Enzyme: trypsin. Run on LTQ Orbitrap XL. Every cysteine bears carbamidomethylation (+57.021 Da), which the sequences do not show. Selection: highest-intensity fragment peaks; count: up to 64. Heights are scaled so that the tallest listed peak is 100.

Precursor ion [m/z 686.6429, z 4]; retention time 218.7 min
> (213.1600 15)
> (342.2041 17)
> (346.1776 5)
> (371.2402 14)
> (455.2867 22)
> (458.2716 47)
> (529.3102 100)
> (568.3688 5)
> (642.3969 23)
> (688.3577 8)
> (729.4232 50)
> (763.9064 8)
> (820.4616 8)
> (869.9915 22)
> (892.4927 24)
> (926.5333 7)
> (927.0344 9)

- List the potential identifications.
  * VIELIKNEMGGKVDLVIYSLASPVR - 99%

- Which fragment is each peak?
  213.1600,b2
342.2041,b3
371.2402,y3
455.2867,b4
458.2716,y4
529.3102,y5
568.3688,b5
642.3969,y6
729.4232,y7
763.9064,b14^2+
820.4616,b15^2+
869.9915,b16^2+
892.4927,y8
926.5333,b17^2+
927.0344,b17^2+ 13C